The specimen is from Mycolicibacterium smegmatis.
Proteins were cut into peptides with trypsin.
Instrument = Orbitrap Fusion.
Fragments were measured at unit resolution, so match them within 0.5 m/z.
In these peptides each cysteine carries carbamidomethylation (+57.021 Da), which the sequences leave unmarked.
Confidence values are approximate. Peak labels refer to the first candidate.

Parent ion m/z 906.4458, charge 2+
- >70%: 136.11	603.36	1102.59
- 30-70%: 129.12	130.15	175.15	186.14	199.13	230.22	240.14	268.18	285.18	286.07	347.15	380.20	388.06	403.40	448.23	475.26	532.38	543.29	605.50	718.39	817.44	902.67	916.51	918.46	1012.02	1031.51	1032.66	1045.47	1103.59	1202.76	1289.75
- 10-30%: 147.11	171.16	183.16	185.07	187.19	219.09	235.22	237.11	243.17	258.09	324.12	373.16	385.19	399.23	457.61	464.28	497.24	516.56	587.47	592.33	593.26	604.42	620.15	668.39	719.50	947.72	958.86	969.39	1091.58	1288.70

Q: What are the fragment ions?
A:
147.11 → y1 +K
475.26 → y4 +SLQ
532.38 → y5 +G
603.36 → y6 +A
718.39 → y7 +D
817.44 → y8 +V
916.51 → y9 +V
1031.51 → y10 +D
516.56 → y10^2
1102.59 → y11 +A
1288.70 → y13 +SV
129.12 → b2 +AG
230.22 → b3 +T
258.09 → y2-NH3
592.33 → y12-H2O^2
593.26 → b6-H2O
136.11 → imm Y
604.42 → y6+i
719.50 → y7+i
1103.59 → y11+i

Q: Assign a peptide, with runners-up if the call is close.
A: AGTYMSVADVVDAGSLQK
Confidence: high, 99%

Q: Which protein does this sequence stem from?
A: Base excision DNA repair protein, HhH-GPD family protein (MSMEG_5156, A0R2L4), residues 158 to 175.

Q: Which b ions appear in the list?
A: b2 and b3.

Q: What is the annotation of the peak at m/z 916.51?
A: Ion y9 is the peak at m/z 916.51: the last 9 residues (VVDAGSLQK), charge 1+.

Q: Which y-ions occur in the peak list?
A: y1, y4, y5, y6, y7, y8, y9, y10, y11 and y13.